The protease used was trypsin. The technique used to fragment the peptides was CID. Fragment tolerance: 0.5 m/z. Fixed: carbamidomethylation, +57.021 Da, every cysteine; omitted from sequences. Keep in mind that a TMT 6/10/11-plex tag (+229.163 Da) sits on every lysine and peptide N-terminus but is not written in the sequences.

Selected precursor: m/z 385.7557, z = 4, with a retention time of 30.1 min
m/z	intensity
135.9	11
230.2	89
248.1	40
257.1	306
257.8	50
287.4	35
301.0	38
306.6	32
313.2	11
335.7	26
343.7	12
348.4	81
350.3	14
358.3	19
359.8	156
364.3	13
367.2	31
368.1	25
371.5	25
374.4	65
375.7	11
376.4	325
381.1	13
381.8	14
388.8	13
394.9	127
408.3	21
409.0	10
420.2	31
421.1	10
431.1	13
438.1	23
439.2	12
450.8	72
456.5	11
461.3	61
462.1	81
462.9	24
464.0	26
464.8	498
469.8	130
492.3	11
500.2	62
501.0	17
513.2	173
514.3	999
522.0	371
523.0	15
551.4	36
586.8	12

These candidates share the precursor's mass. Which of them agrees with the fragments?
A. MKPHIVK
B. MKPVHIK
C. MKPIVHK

C - MKPIVHK.

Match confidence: 0.98
Peak annotations: 376.4: y1+, 513.2: y2+, 257.1: y2++, 359.8: b2++, 408.3: b3++, 464.8: b4++, 514.3: b5++